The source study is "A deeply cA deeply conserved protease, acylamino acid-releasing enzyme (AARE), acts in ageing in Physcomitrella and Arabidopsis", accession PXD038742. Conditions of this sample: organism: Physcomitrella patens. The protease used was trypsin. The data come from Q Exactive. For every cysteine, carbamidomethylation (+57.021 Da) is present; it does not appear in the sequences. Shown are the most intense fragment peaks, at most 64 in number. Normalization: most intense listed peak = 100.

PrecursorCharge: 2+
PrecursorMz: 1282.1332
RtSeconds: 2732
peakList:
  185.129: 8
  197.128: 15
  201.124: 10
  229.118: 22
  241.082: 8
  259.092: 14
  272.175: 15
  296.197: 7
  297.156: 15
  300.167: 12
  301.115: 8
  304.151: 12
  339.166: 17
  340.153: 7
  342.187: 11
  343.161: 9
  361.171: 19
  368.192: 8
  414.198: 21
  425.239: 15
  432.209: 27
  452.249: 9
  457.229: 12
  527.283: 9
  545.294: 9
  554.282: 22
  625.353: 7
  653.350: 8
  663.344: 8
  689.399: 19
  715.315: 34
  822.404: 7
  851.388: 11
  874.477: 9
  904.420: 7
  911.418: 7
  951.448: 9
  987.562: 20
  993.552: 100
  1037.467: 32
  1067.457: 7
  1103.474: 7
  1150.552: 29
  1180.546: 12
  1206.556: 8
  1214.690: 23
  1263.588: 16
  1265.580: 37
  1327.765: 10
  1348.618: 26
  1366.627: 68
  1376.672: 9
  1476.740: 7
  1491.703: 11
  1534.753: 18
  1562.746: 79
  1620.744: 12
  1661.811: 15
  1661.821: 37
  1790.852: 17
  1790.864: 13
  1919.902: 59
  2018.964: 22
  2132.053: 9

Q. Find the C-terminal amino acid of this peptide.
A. Leucine or isoleucine, symbol L/I.

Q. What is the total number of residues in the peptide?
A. It contains 24 residues.

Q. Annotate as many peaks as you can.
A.
304.151 → y3 +N[Deamidated]GL
361.171 → y4 +G
432.209 → y5 +A
545.294 → y6 +I
300.167 → b2 +WL
1037.467 → b9
1150.552 → b10 +I
1265.580 → b11 +D
1366.627 → b12 +T
1562.746 → b14 +PV
1661.821 → b15 +V
1790.864 → b16 +E
1919.902 → b17 +E
2018.964 → b18 +V
2132.053 → b19 +I
343.161 → y4-H2O
1348.618 → b12-H2O
822.404 → b15-H2O++
951.448 → b17-H2O++
272.175 → a2
1534.753 → a14
185.129 → int AL
197.128 → int PV
201.124 → int LD-CO
229.118 → int LD
241.082 → int EE-H2O
259.092 → int EE
296.197 → int PVV
301.115 → int AGN[Deamidated]G
425.239 → int PVVE
457.229 → int VVEE
554.282 → int PVVEE
653.350 → int PVVEEV

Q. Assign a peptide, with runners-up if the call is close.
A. WLDDALGEHIDTPVVEEVIAGN[Deamidated]GL [0.95]